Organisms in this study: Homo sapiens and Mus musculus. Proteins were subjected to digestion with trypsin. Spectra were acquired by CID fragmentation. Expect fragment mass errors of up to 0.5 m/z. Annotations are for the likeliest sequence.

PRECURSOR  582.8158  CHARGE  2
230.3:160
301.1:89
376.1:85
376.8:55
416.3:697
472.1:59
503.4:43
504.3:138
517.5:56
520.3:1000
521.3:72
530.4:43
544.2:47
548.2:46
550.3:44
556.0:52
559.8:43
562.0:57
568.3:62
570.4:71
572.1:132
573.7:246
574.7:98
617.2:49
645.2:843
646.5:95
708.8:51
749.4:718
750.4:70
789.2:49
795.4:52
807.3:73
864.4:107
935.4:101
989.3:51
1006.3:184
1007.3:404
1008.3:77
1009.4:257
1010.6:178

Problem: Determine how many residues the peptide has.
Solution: Number of residues: 8.

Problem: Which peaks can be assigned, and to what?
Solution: 376.1 -> y1 | 520.3 -> y3 | 749.4 -> y6 | 864.4 -> y7 | 301.1 -> b1 | 416.3 -> b2 | 530.4 -> b4 | 645.2 -> b5 | 789.2 -> b7 | 573.7 -> p-18^2 | 521.3 -> y3+i | 750.4 -> y6+i

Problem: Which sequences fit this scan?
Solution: (+229.16)-ADGGDGSK(+229.16)
Match confidence: high, 95%
Other possibilities: none